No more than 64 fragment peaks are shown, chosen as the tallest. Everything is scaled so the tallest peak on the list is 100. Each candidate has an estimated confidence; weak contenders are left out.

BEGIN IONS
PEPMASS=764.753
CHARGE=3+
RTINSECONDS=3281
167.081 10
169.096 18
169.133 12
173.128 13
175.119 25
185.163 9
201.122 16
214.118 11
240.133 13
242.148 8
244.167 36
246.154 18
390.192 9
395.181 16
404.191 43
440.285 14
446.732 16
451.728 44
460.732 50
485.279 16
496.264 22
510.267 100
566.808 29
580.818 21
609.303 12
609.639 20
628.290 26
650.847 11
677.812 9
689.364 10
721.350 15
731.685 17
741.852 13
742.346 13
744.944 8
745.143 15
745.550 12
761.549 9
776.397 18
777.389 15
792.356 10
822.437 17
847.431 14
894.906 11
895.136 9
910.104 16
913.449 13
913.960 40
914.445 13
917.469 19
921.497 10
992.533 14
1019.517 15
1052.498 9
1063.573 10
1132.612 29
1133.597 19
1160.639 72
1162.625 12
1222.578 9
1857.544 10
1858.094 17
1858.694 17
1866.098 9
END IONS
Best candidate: [Gln->pyro-Glu]-QRDISHSIVLPAAVSSAHPVPK
Conf.: 90%
Also possible: none in contention
Chemical formula: C102H166N30O30
Intensity explained: 50%
Bonds covered: 10 of 21
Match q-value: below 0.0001
Order not shown by the fragments: Q1-S7, S15-H18, P19-V20, P21-K22
Annotation:
int(PA) 169.096
int(IS-CO) 173.128
int(IS) 201.122
int(PAA) 240.133
int(AAV) 242.148
y2 244.167
b7-H2O²⁺ 395.181
b7²⁺ 404.191
y4 440.285
b8-H2O²⁺ 451.728
b8²⁺ 460.732
b9²⁺ 510.267
b10²⁺ 566.808
y12²⁺ 580.818
b12²⁺ 650.847
y8 822.437
y9 921.497
y10 992.533
b9 1019.517
y11 1063.573
b10 1132.612
y12 1160.639

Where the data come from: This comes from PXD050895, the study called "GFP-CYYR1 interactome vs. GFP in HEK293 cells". The analysed material came from Homo sapiens. Conditions of this sample: strain: HEK293; material: cell lysate; extract: GFP-Trap affinity pull-down. Digestion enzyme: trypsin. Spectra were recorded on Q Exactive HF-X using HCD fragmentation.